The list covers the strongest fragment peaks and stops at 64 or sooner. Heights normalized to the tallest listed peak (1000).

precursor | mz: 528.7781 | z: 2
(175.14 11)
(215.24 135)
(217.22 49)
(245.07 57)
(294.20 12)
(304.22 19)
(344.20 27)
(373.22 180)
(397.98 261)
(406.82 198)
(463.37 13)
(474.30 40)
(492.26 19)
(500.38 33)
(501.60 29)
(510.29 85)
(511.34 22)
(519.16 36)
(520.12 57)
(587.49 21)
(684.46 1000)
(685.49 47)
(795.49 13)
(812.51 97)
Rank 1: MLQPSPVER
Certainty: 99%
PTMs: none | Calculated mass: 1055.5434 Da | Mass error: -1.6 ppm | Cleavages seen: 6 of 8 | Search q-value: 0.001 | Precursor neutral mass: 1055.542 Da | Order not shown by the fragments: M1-L2, P6-V7
Explained peaks:
(175.14 11) (y1)
(215.24 135) (none)
(217.22 49) (a2)
(245.07 57) (b2)
(294.20 12) (none)
(304.22 19) (y2)
(344.20 27) (none)
(373.22 180) (b3)
(397.98 261) (y7-H2O++)
(406.82 198) (y7++)
(463.37 13) (none)
(474.30 40) (none)
(492.26 19) (none)
(500.38 33) (y4)
(501.60 29) (none)
(510.29 85) (none)
(511.34 22) (none)
(519.16 36) (none)
(520.12 57) (none)
(587.49 21) (y5)
(684.46 1000) (y6)
(685.49 47) (y6 isotope)
(795.49 13) (y7-NH3)
(812.51 97) (y7)

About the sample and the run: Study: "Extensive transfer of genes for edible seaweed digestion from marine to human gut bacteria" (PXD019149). The sample originates from Bacteroides thetaiotaomicron. Conditions of this sample: strain: 3731. Enzyme: trypsin. Instrument: LTQ Orbitrap Classic. Fragment m/z values are accurate only to about 0.5.